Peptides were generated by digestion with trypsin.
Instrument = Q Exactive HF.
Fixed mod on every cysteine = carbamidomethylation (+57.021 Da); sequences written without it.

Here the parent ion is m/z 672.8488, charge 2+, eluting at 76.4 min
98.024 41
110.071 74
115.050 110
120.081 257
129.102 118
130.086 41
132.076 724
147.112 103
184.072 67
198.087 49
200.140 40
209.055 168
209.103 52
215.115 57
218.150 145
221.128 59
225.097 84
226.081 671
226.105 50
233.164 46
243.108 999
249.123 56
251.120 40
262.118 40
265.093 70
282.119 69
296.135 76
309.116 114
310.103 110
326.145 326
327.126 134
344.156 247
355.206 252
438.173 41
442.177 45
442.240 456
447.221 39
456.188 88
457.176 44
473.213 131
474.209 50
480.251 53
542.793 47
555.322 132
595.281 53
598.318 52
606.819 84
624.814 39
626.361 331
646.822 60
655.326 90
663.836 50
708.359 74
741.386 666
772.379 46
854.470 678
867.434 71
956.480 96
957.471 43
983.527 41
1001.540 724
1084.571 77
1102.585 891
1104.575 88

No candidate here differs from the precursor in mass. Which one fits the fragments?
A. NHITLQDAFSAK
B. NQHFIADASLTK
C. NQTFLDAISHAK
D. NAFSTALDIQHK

The answer is C.

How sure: 99%
Labelled peaks: 243.108 (b2) | 1102.585 (y10) | 1001.540 (y9) | 854.470 (y8) | 226.081 (b2-NH3) | 741.386 (y7) | 442.240 (y4) | 626.361 (y6) | 326.145 (b3-H2O) | 120.081 (immonium F) | 355.206 (y3) | 344.156 (b3) | 218.150 (y2) | 327.126 (b3-NH3) | 555.322 (y5) | 473.213 (b4-H2O) | 129.102 (y1-H2O) | 147.112 (y1) | 225.097 (b2-H2O) | 606.819 (y11-H2O++) | 1084.571 (y10-H2O) | 296.135 (SHA internal) | 110.071 (immonium H) | 221.128 (TF-CO internal) | 215.115 (a2) | 249.123 (TF internal) | 209.103 (HA internal) | 663.836 (prec-H2O++) | 542.793 (y10-H2O++) | 983.527 (y9-H2O) | 130.086 (y1-NH3) | 200.140 (y2-H2O) | 447.221 (FLDA internal)